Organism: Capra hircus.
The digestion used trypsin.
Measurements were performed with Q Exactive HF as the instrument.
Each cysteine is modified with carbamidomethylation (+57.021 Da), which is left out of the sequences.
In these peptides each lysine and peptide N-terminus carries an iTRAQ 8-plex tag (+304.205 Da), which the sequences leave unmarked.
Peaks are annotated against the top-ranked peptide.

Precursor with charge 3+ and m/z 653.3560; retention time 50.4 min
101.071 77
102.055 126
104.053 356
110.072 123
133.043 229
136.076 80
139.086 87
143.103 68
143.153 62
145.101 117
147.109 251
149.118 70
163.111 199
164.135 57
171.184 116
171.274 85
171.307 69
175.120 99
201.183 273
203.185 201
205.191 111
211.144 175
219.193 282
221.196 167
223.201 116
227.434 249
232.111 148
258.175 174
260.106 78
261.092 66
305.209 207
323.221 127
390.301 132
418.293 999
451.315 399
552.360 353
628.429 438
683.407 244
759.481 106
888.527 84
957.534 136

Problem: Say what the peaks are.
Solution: 451.32 (y1), 552.36 (y2), 683.41 (y3), 418.29 (b1), 628.43 (b3), 759.48 (b4), 888.53 (b5), 390.30 (a1), 211.14 (PL internal), 232.11 (CV-CO internal), 260.11 (CV internal), 101.07 (Q immonium), 102.06 (E immonium), 104.05 (M immonium), 133.04 (C(cam) immonium), 305.21 (cleaved tag)

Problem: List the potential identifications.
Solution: LPLMECVQMTK (99%)